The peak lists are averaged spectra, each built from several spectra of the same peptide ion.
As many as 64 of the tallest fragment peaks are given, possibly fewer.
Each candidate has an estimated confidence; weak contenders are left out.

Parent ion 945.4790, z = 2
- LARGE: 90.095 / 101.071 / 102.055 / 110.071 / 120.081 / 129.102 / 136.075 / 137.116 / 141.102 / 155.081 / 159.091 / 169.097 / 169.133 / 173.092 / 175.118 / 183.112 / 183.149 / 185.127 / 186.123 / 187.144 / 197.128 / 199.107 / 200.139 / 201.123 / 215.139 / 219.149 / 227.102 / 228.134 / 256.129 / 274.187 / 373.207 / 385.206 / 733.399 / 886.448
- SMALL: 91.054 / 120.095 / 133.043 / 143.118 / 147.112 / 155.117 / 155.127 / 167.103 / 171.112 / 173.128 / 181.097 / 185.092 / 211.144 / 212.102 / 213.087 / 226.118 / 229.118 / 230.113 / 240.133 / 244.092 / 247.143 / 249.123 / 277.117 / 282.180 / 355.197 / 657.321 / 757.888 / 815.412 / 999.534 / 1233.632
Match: VFER(+10.01)DSFLASLTEAER(+10.01)
Conf.: 0.99
Formula: C70[13C]12H128N14[15N]8O28 | Intensity explained: 24% | Source protein: Stringent starvation protein A (sspA, P0ACA3) | Protein positions: 190-205 | Taxon: Escherichia coli
Fragment annotation:
y1	185.127
imm. F	120.081
a2	219.149
y3	385.206
imm. E	102.055
int(ASLT)	373.207
y8	886.448
b2	247.143
y11	1233.632
y7	815.412
b5	657.321
y9	999.534
y13++	757.888

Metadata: The sample was taken from Escherichia coli. Fragmented using HCD.